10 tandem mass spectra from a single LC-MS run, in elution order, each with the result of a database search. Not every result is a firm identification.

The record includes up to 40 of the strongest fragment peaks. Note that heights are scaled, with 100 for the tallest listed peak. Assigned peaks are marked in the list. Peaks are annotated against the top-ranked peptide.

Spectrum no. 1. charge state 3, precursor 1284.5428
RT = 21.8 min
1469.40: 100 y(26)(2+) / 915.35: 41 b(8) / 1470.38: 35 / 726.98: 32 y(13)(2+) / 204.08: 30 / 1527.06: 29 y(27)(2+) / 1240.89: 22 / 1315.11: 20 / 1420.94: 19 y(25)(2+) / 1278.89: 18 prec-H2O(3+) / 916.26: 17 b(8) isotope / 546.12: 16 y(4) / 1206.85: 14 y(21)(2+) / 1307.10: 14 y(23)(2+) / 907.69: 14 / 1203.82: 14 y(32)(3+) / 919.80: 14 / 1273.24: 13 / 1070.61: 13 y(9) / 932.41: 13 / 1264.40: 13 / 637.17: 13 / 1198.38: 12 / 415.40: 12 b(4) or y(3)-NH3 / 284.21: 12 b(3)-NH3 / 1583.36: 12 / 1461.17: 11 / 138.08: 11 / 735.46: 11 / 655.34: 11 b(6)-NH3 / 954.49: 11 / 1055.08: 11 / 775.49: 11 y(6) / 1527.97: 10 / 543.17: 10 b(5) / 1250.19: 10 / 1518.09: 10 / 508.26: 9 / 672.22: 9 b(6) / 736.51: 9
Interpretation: DQGNQEQDPNISNGEEEEEKEPGEVGTHNDNQER (90%)
Elemental formula: C151H231N49O70
Species: Homo sapiens
Order not shown by the fragments: D1-Q2, G3-Q5, N10-I11, S12-N13, G14-E21, P22-V25, G26-H28, N29-D30, N31-R34

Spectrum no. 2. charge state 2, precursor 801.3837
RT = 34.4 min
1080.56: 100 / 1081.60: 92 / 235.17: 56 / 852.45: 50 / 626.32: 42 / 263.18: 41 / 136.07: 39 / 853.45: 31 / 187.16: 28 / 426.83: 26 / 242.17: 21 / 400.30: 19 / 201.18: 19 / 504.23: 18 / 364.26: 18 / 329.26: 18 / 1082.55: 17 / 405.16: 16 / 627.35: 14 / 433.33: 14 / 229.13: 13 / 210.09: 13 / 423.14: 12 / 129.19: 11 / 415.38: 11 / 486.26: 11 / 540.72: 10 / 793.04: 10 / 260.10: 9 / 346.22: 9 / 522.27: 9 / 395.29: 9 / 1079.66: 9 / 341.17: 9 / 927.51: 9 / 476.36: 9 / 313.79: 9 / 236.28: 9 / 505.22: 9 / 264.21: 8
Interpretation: unassigned

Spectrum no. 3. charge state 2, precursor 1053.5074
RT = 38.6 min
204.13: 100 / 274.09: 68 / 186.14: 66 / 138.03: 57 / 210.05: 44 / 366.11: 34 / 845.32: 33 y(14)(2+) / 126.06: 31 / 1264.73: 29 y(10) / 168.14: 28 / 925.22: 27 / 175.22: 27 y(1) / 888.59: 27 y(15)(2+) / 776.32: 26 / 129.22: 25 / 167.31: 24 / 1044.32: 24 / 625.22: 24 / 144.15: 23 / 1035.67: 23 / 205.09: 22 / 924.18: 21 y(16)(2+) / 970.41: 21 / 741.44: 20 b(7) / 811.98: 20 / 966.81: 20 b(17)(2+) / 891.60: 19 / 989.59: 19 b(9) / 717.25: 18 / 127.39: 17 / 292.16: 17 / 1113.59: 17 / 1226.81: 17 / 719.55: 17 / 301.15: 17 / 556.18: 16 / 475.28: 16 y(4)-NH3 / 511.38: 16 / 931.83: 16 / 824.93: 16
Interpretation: MQASHGETFHVLYLTTDR (90%)
Elemental formula: C92H140N26O29S
Species: Homo sapiens
Order not shown by the fragments: M1-Q2, H5-E7, H10-D17

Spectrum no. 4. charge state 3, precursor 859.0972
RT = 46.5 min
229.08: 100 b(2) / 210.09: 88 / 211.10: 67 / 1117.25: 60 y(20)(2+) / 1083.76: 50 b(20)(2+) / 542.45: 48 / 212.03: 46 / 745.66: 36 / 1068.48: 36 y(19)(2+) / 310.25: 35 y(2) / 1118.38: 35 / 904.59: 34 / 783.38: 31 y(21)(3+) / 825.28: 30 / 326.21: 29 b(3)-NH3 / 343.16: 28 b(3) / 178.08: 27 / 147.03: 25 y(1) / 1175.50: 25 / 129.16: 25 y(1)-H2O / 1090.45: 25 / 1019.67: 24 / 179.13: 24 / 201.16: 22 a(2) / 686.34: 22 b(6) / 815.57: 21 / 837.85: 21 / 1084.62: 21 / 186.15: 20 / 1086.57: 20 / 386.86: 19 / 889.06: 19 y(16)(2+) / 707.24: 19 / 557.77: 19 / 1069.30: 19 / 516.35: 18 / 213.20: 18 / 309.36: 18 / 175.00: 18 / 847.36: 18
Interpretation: NNNPFVIHASDSDKEANSLLVYK (90%)
Elemental formula: C113H175N31O38
Species: Homo sapiens
Order not shown by the fragments: F5-V6, H8-L20

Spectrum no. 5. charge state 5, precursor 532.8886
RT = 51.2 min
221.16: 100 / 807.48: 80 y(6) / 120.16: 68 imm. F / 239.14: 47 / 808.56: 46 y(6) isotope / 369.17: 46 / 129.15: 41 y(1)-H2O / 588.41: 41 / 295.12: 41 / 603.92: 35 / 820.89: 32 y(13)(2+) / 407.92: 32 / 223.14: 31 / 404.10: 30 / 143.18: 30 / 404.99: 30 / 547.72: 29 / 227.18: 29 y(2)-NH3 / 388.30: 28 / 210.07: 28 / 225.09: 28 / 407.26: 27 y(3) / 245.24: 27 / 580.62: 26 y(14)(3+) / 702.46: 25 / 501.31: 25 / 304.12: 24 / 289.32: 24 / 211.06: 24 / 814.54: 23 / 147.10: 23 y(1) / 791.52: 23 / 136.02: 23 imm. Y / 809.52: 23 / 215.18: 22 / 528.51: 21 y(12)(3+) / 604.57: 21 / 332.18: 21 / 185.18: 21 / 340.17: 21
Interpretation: TSASPFFLAVGYHKPHIPFRYPK (90%)
Elemental formula: C130H186N32O29
Species: Homo sapiens
Order not shown by the fragments: T1-A9, Y12-I17, P18-R20, Y21-P22

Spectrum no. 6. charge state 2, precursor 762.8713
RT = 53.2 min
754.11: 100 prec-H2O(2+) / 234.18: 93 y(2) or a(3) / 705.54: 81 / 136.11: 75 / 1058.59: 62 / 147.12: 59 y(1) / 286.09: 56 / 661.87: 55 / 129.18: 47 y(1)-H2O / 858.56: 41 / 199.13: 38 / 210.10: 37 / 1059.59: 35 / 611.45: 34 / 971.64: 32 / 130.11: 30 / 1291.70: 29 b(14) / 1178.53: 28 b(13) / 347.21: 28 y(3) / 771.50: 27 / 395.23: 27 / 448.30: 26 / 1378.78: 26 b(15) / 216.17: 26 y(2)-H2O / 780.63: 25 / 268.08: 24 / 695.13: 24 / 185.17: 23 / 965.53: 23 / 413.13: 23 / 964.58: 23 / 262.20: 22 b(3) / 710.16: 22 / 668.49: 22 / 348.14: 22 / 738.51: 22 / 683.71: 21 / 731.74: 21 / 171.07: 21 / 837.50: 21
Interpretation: GFGSGSPGNSSKDLSK (90%)
Elemental formula: C63H101N19O25
Species: Homo sapiens
Order not shown by the fragments: G1-G3, S4-D13

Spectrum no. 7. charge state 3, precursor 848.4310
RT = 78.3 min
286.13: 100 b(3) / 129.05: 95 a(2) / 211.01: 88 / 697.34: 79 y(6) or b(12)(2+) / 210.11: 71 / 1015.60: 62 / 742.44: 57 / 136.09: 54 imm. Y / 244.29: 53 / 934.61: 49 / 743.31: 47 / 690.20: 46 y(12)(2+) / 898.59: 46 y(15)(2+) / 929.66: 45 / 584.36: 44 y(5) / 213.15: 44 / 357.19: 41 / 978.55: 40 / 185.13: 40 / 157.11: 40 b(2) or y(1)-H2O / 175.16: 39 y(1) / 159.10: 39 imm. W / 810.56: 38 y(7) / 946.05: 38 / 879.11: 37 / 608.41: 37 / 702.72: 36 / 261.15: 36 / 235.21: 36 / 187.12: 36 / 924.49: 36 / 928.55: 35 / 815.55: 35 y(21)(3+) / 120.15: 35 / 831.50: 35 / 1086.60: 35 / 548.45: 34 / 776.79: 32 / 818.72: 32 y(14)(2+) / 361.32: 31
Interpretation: VGEVYEAC[Carbamidomethyl]WALDNILIINSAHR (99%)
Elemental formula: C113H175N31O34S
Species: Homo sapiens
Order not shown by the fragments: G2-E3, V4-A7, W9-A10, L11-L15, N18-H21

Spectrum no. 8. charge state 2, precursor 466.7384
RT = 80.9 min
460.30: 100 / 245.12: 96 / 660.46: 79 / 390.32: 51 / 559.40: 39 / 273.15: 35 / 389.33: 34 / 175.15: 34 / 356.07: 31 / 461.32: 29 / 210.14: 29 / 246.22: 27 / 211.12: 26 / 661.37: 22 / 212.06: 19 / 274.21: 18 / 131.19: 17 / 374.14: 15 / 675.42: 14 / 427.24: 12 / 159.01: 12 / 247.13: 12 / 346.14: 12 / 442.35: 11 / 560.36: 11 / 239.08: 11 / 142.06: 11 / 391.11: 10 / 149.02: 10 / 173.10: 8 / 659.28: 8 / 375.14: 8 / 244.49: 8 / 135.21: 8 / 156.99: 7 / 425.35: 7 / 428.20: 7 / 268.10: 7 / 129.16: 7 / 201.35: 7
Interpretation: none found

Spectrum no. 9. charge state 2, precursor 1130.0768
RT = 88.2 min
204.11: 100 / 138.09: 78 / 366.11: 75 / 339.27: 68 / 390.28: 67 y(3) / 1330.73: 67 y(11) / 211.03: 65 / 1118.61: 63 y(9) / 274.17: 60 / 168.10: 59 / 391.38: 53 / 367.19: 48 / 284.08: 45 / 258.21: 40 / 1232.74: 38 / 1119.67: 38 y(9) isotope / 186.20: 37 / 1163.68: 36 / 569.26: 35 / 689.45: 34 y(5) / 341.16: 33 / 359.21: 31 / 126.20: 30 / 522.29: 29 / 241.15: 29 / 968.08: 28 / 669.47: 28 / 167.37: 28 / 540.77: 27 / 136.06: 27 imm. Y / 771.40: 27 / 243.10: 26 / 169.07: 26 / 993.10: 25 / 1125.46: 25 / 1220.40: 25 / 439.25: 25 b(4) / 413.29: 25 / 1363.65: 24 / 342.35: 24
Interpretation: FFSGVDYIVISDNLWISQR (90%)
Elemental formula: C106H155N25O30
Species: Homo sapiens
Order not shown by the fragments: F1-G4, V5-I8, V9-I10, S11-L14, W15-I16, S17-R19

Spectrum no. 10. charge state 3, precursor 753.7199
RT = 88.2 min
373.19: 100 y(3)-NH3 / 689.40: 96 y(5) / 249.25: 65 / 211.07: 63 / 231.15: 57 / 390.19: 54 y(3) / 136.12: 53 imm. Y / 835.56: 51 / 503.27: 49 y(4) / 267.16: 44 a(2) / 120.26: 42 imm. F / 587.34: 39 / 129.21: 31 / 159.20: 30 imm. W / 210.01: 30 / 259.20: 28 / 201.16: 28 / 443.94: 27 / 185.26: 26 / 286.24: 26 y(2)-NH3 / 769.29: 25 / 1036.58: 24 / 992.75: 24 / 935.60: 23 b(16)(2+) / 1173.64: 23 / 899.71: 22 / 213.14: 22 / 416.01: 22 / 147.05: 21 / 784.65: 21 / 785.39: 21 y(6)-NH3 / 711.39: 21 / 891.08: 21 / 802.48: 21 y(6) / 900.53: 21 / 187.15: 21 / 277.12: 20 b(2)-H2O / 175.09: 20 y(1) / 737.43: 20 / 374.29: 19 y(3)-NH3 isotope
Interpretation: FFSGVDYIVISDNLWISQR (90%)
Elemental formula: C106H155N25O30
Species: Homo sapiens
Order not shown by the fragments: F1-N13, S17-Q18

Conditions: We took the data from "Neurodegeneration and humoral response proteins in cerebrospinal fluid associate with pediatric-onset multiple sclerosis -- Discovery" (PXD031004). The origin of the sample is Homo sapiens. The sample: material: cerebrospinal fluid; time: first demyelinating attack. The enzyme used for digestion was trypsin. Spectrometer: Orbitrap Fusion. Low-resolution MS/MS; allow 0.5 m/z on fragment masses.